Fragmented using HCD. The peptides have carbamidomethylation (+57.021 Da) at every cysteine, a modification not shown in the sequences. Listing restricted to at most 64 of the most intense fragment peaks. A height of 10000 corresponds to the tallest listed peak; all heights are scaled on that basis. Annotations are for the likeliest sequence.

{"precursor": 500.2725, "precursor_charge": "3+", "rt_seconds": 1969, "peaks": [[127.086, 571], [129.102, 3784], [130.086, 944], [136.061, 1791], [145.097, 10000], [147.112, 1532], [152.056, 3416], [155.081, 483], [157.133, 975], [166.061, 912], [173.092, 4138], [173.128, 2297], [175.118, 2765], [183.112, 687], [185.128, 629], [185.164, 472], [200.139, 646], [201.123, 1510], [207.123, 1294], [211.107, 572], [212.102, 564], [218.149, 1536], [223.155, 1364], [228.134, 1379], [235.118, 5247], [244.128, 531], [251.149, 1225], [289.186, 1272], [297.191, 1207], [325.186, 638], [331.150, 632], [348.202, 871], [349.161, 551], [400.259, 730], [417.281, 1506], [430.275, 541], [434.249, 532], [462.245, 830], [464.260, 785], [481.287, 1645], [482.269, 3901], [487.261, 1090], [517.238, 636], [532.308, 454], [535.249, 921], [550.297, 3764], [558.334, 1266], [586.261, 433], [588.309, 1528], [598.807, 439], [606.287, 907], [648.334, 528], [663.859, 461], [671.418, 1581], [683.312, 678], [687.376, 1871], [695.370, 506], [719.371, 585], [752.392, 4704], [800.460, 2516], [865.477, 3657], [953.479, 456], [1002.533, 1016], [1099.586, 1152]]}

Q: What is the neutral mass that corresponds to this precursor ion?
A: It is 1497.796 Da, since (m/z − 1.00728) × 3 gives that value.

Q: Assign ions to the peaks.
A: 129.102 = y1-H2O, 130.086 = y1-NH3, 145.097 = y3++, 147.112 = y1, 155.081 = b2-H2O, 157.133 = AL-CO internal, 173.092 = b2, 185.128 = AL internal, 200.139 = y2-H2O, 201.123 = y2-NH3, 207.123 = PH-CO internal, 212.102 = NP internal, 218.149 = y2, 223.155 = HI-CO internal, 228.134 = LN internal, 235.118 = PH internal, 244.128 = DK internal, 251.149 = HI internal, 289.186 = y3, 325.186 = LNP internal, 348.202 = PHI internal, 349.161 = NPH internal, 417.281 = y4, 462.245 = LNPH internal, 532.308 = y5, 550.297 = y10++, 598.807 = y11-NH3++, 663.859 = y12++, 683.312 = PHIGYD internal, 695.370 = y6, 752.392 = y7, 865.477 = y8, 1002.533 = y9, 1099.586 = y10

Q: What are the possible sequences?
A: {"TALNPHIGYDKAAK": "99%"}

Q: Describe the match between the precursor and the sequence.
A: Theoretical m/z 500.2719; mass error +1.1 ppm.

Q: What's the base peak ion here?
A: mz=145.097; ion=y3++; description=the last 3 residues (AAK), charge 2+

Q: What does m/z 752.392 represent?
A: m/z: 752.392 | Ion: y7 | Description: the last 7 residues (GYDKAAK), charge 1+